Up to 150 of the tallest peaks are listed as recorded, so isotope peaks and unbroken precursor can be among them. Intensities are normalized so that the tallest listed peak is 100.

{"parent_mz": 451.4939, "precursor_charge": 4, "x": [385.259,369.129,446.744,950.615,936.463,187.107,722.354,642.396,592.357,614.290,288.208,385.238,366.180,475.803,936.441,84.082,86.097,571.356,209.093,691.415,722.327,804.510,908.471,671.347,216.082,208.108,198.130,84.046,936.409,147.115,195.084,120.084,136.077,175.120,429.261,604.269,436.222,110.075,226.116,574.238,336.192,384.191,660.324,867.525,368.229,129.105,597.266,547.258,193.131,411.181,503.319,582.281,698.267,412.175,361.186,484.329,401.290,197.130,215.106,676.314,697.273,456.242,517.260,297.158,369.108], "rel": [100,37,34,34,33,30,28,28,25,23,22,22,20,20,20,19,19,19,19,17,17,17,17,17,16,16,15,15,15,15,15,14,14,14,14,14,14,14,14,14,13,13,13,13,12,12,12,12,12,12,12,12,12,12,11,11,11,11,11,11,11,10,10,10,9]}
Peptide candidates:
- DVNERPPQPQASVPLR - 99%
Modifications: none; Elemental formula: C77H127N25O25; Monoisotopic mass: 1801.9435 Da; Precursor error: +1.7 ppm; Intensity explained: 36%; Organism: Homo sapiens; Order not shown by the fragments: D1-V2, N3-R5, P6-Q8
Peak annotations: {"84.046": "immonium E-H2O", "86.097": "immonium L/I", "175.120": "y1+", "187.107": "a2+", "193.131": "y3++", "215.106": "b2+", "288.208": "y2+", "297.158": "int. PQA", "368.229": "y3-NH3+", "384.191": "int. PQAS", "385.259": "y3+", "484.329": "y4+", "517.260": "b9++", "571.356": "y5+", "597.266": "b5-NH3+", "614.290": "b5+", "642.396": "y6+", "660.324": "b12++", "867.525": "y8+", "936.463": "b8+"}

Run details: The sample analysed here came from Homo sapiens. The protease used was trypsin. The mass spectrometer was TripleTOF 5600.